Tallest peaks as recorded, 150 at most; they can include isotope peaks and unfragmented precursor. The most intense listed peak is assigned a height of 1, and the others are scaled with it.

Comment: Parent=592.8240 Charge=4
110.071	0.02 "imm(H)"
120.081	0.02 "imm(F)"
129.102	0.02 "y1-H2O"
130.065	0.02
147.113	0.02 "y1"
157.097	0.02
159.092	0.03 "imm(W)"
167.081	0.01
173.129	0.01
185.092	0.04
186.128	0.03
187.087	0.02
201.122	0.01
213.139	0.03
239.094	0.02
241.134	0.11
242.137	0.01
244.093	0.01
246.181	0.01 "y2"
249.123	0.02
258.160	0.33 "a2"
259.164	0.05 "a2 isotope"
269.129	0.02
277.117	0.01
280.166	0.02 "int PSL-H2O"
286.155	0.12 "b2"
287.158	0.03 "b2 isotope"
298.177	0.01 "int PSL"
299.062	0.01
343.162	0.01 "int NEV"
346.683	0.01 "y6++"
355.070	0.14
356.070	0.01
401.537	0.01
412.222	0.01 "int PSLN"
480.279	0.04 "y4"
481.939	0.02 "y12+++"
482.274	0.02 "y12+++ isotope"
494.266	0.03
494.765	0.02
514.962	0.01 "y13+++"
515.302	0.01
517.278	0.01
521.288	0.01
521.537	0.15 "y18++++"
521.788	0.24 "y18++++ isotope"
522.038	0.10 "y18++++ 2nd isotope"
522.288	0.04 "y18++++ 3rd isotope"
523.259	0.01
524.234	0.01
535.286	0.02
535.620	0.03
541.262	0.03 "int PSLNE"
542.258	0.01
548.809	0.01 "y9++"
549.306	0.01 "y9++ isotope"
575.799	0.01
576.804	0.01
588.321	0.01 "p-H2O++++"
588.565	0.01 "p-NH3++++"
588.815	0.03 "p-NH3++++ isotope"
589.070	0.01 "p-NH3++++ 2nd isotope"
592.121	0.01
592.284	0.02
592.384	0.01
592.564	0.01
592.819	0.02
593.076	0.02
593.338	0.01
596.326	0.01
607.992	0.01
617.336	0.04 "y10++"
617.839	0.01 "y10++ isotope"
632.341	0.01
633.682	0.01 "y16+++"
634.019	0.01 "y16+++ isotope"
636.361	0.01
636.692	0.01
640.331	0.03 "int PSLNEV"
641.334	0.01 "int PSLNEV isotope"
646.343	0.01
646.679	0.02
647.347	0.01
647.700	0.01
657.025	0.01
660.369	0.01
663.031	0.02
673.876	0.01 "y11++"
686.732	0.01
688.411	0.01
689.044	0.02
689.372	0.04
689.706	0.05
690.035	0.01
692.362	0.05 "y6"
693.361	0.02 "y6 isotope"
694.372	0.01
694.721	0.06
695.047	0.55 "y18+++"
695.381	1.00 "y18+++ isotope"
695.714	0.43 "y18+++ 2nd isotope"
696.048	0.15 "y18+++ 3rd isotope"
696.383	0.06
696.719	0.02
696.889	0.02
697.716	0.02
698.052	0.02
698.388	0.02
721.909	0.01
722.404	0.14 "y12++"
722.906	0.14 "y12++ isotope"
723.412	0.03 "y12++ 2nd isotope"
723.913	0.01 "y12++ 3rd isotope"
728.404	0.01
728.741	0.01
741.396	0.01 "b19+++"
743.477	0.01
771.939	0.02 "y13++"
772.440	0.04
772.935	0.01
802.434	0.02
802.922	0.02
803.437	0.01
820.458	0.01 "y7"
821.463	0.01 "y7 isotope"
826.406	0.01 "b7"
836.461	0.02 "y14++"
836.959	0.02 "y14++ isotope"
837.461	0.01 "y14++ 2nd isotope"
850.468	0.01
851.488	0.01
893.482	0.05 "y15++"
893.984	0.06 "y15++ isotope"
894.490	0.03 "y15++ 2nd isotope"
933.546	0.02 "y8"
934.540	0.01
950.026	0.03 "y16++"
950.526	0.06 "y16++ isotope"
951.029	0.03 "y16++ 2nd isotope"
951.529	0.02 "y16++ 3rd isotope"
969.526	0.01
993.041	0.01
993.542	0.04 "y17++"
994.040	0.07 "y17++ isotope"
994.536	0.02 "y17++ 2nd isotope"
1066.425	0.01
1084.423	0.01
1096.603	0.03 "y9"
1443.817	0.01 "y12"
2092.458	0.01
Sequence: WVPSLNEVPLHYLKPN[Deamidated]SFVK
Assignment confidence: 0.99
Chemical formula: C114H170N26O29 | Theoretical neutral mass: 2367.2627 Da | Precursor error: +1.8 ppm | Matched intensity: 77% | Observed mass: 2367.267 Da | Order not fixed by the main ion series: W1-V2, P15-N16, S17-F18

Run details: Source organism: Homo sapiens. Peptides were generated by digestion with trypsin. The fragments were produced by HCD.